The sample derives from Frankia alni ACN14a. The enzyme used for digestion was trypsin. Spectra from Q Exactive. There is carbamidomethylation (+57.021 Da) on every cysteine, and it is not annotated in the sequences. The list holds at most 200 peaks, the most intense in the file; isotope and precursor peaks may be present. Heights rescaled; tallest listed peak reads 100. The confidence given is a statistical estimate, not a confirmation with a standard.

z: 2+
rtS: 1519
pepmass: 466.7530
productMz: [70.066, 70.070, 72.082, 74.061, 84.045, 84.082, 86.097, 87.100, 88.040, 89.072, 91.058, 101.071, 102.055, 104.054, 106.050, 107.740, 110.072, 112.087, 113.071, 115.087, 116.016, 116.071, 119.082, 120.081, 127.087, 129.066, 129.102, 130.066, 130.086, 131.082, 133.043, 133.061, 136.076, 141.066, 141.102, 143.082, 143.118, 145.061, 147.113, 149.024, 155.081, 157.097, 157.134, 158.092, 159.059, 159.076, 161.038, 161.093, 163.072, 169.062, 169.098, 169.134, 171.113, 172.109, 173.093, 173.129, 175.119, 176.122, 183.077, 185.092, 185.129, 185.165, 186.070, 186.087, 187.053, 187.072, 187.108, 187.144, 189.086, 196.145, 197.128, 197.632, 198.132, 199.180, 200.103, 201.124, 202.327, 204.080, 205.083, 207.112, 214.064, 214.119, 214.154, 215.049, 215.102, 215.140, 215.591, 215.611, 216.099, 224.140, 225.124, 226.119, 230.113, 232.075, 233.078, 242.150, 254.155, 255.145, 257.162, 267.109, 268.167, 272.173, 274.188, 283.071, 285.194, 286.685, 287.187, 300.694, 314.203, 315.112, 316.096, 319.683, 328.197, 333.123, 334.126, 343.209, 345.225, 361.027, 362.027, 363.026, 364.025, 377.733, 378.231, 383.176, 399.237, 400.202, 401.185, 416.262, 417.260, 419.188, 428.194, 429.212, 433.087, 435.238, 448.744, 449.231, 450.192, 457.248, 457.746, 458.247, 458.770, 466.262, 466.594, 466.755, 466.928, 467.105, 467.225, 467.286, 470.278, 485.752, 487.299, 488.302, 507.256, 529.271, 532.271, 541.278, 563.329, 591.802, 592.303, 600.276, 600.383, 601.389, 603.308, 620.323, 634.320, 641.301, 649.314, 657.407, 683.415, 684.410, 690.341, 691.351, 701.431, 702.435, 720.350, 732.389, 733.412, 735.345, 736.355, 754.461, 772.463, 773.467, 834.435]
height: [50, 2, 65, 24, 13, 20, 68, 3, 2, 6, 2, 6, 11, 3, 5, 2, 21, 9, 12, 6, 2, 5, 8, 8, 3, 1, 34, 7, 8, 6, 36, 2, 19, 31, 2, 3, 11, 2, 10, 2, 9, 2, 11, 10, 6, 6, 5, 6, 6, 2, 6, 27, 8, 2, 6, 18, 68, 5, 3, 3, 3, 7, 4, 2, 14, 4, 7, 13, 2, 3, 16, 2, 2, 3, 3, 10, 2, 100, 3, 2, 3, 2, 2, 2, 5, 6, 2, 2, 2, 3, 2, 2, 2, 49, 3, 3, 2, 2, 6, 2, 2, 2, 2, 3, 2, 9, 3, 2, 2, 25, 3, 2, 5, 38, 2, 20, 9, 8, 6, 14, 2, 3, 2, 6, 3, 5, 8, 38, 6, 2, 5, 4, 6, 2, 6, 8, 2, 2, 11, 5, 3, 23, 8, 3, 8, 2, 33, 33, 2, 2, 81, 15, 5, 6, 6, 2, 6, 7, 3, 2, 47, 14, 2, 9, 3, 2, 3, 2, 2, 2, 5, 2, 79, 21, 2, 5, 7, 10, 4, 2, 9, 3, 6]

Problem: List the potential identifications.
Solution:
1. CATLAAAVR (prob. 99%)

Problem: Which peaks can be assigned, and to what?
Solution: y1 175.119; y2 274.188; y3 345.225; y4 416.262; y5 487.299; y6 600.383; y6^2+ 300.694; y7 701.431; y8 772.463; b2 232.075; b3 333.123; y1-NH3 158.092; y2-NH3 257.162; y3-NH3 328.197; y4-NH3 399.237; y7-H2O 683.415; y7-NH3 684.410; y8-H2O 754.461; y8-H2O^2+ 377.733; b2-H2O 214.064; b3-H2O 315.112; b4-H2O 428.194; a1 133.043; a2 204.080; p-H2O^2+ 457.746; p^2+ 466.755; AA-CO internal 115.087; AA internal 143.082; AV-CO internal 143.118; AT-H2O internal 155.081; LA-CO internal 157.134; AV internal 171.113; AT internal 173.093; LA internal 185.129; TL-CO internal 187.144; TL-H2O internal 197.128; AAA internal 214.119; TL internal 215.140; AAV internal 242.150; V immonium 72.082; T immonium 74.061; L/I immonium 86.097; R-NH3 immonium 112.087; L/I immonium 13C 87.100; y1 13C 176.122; TL-H2O internal 13C 198.132; a2 13C 205.083; b2 13C 233.078; b3 13C 334.126; y8-H2O^2+ 13C 378.231; p-H2O^2+ 13C 458.247; y5 13C 488.302; y6 13C 601.389; y7 13C 702.435; y8 13C 773.467

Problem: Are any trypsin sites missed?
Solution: Zero.

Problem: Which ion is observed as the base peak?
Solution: At m/z 204.080 the ion is a2, which denotes the first 2 residues (CA), charge 1+, minus CO.

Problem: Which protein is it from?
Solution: Secreted protein putative phosphodiesterase domain (FRAAL1171, Q0RRI6), residues 109 to 117.

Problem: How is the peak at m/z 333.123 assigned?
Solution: m/z 333.123 represents b3, namely the first 3 residues (CAT), charge 1+.